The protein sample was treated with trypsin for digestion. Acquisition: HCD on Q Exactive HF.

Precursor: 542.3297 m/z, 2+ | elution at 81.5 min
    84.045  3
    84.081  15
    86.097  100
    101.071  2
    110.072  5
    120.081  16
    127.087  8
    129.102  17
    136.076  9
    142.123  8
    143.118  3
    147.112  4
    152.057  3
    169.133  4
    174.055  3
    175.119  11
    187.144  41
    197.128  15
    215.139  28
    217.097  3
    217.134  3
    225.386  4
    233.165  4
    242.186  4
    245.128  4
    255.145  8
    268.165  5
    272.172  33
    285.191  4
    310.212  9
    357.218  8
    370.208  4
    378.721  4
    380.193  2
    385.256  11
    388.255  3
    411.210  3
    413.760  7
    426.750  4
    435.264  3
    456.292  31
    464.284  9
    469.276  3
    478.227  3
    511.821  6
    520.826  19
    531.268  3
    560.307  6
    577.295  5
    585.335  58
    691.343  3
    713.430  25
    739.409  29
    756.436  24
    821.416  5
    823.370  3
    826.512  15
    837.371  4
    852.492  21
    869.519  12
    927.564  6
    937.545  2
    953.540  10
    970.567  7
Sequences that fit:
  ITIK[Carbamyl]EAIPR (highly likely, 90%)
Modified residues: carbamylation on K4
Molecular formula: C48H86N14O14
Precursor error: +0.0 ppm
Intensity explained: 64%
Cleavages seen: 8 of 8
Measured neutral mass: 1082.645 Da
Order not shown by the fragments: none
Fragment ions: 86.097 is imm. L/I, 585.335 is y5, 187.144 is a2, 272.172 is y2, 456.292 is y4, 739.409 is y6-NH3, 215.139 is b2, 756.436 is y6, 852.492 is y7-NH3, 197.128 is b2-H2O, 869.519 is y7, 175.119 is y1, 385.256 is y3, 953.540 is y8-NH3, 310.212 is b3-H2O, 255.145 is y2-NH3, 970.567 is y8, 426.750 is y7-NH3 2+, 378.721 is y6 2+, 285.191 is int. IK[Carbamyl], 370.208 is y6-NH3 2+, 435.264 is y7 2+, 84.045 is imm. E-H2O